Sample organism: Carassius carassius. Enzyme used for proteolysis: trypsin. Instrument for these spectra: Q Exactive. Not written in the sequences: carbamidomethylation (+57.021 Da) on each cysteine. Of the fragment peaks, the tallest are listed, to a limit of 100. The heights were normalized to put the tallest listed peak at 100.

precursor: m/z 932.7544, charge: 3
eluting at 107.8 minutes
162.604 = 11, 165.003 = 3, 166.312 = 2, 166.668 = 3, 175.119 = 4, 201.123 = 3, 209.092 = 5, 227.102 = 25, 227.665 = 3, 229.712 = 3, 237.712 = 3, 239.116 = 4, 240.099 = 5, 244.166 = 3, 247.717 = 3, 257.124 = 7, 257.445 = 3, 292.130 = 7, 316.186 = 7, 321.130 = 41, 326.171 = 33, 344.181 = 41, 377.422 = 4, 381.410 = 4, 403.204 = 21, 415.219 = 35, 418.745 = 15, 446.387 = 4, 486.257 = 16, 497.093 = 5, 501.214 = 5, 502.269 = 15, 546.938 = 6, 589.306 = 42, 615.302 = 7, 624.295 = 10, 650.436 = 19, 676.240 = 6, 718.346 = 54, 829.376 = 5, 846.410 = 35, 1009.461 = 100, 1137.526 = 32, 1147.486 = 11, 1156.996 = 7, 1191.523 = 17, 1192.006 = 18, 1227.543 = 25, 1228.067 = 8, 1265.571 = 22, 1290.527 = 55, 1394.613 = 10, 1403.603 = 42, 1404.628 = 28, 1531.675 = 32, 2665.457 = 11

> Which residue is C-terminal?
Arginine, symbol R.

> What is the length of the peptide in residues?
23 amino acid residues.

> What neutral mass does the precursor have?
Subtract 1.00728 from the m/z and multiply the result by 3: 2795.241 Da.

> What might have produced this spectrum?
[Acetyl]-TTVAAEYEHMDIQQQYQESVNNR
Assignment confidence: 99%

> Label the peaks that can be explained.
175.119: y1
201.123: int(TV)
227.102: b2-H2O
257.124: int(QQ)
292.130: int(QY)
316.186: a3
326.171: b3-H2O
344.181: b3
403.204: y3
415.219: b4
486.257: b5
502.269: y4
589.306: y5
615.302: b6
624.295: y10-H2O^2+
718.346: y6
829.376: y7-NH3
846.410: y7
1009.461: y8
1137.526: y9
1147.486: y18-NH3^2+
1191.523: y19^2+
1265.571: y10
1290.527: b11
1403.603: b12
1531.675: b13